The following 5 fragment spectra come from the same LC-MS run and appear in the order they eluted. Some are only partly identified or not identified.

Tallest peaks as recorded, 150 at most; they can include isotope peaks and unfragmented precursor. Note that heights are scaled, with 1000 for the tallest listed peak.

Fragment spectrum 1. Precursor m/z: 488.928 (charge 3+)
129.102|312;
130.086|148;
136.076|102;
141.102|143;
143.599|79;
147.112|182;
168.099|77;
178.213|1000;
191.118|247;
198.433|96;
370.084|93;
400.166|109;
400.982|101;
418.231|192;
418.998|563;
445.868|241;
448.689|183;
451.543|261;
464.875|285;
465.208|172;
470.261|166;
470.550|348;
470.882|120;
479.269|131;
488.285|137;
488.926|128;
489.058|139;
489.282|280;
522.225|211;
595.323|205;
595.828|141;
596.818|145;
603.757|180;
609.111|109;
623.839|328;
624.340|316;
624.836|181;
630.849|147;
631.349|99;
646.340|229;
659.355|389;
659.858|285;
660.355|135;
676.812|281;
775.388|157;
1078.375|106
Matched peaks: y1 = 147.112, y4 = 418.231, y6 = 646.340, y7 = 775.388, y10++ = 623.839, y11++ = 659.355, y1-H2O = 129.102, y1-NH3 = 130.086, a2 = 191.118, precursor+++ = 488.926, y10++ isotope = 624.340, y11++ isotope = 659.858, y11++ 2nd isotope = 660.355
Top hit: FAK(+114.04)TKEEVEAAK, 0.60; FAKTK(+114.04)EEVEAAK, 0.40
Species: Homo sapiens

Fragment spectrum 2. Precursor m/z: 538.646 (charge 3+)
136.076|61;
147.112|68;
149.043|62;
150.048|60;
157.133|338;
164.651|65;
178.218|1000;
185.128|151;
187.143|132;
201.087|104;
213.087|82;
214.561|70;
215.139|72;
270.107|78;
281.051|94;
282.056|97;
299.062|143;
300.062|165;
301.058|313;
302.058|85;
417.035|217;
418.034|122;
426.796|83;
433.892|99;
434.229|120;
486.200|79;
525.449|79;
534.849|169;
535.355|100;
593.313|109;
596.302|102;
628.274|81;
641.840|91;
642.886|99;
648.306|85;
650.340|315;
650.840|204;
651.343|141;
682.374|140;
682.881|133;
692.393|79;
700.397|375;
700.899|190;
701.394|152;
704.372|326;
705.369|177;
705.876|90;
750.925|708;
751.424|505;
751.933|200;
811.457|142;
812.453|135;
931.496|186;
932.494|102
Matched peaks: y1 = 147.112, y8++ = 534.849, y10++ = 642.886, y11++ = 700.397, y12++ = 750.925, b2 = 215.139, a2 = 187.143, y8++ isotope = 535.355, y11++ isotope = 700.899, y12++ isotope = 751.424, y12++ 2nd isotope = 751.933
Top hit: ITDTDIRPK(+114.04)ISLK, 0.45; ITDTDIRPKISLK(+114.04), 0.45
Species: Homo sapiens

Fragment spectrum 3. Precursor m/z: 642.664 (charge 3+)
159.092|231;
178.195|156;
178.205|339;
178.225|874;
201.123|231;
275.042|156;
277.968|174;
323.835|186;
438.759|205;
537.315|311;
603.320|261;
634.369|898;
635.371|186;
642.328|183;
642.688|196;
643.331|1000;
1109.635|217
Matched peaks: y5 = 537.315, y6 = 634.369, y7++ = 438.759, a2 = 201.123, immonium W = 159.092, y6 isotope = 635.371
Top hit: DLWYLETEK(+114.04)PPPPAR, 0.60; something unlisted, 0.40

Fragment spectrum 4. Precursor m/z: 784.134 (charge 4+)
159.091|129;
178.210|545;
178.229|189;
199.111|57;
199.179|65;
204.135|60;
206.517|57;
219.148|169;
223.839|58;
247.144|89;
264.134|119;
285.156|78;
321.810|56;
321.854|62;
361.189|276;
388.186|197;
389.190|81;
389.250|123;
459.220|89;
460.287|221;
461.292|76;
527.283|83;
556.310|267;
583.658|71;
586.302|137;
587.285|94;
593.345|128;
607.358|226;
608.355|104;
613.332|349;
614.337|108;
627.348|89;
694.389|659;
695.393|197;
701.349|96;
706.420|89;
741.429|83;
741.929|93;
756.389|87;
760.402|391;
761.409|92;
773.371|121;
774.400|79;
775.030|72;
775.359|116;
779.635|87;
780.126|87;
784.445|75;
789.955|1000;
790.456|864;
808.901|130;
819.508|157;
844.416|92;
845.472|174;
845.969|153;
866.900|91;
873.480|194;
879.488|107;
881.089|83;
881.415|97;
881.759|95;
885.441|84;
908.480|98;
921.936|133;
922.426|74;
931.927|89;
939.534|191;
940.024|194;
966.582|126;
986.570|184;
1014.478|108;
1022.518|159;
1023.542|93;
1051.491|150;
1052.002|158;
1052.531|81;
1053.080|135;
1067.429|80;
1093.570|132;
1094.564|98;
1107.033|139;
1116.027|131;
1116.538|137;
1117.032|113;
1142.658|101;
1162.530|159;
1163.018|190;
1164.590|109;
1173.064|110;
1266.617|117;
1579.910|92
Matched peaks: y3 = 389.250, y4 = 460.287, y5 = 607.358, y6 = 694.389, y8 = 908.480, y9 = 1022.518, y10 = 1093.570, y11 = 1164.590, y14++ = 808.901, y17++ = 1051.491, y17+++ = 701.349, y18++ = 1116.027, y16-NH3++ = 921.936, y18-H2O++ = 1107.033, b3-NH3 = 388.186, b4-NH3 = 459.220, b5-H2O = 586.302, b5-NH3 = 587.285, b6-NH3 = 773.371, b18-NH3++ = 1162.530, a2 = 264.134, precursor-H2O++++ = 779.635, int LEK(+114.04)Q = 613.332, immonium W = 159.091, b3-NH3 isotope = 389.190, y4 isotope = 461.292, int LEK(+114.04)Q isotope = 614.337, y6 isotope = 695.393, y10 isotope = 1094.564, y18++ isotope = 1116.538, y18++ 2nd isotope = 1117.032
Top hit: QYLAQWLEK(+114.04)QDWEHAANDVSFATIR, 0.90
Species: Homo sapiens

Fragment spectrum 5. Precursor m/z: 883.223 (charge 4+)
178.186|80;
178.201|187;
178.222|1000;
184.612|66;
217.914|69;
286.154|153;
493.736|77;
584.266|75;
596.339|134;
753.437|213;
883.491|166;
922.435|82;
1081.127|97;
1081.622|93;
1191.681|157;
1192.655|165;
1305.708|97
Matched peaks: y11 = 1191.681, y11++ = 596.339, y12 = 1305.708, y20+++ = 753.437, b2 = 286.154
Top hit: VWYVSNIDGTHIAK(+114.04)TLAQLNPESSLFIIASK, 0.60; something unlisted, 0.40

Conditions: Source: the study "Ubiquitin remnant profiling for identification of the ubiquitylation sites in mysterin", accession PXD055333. Material from Homo sapiens was analysed. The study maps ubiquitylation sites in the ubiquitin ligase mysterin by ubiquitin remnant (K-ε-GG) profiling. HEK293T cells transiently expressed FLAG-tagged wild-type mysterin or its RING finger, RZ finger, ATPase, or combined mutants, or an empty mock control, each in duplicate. Recorded for this sample: strain: HEK293T; material: cells; extract: K-ε-GG ubiquitin remnant peptide enrichment. Protein digestion was performed with trypsin. Peptides were fragmented with HCD and the spectra were recorded on Orbitrap Fusion Lumos.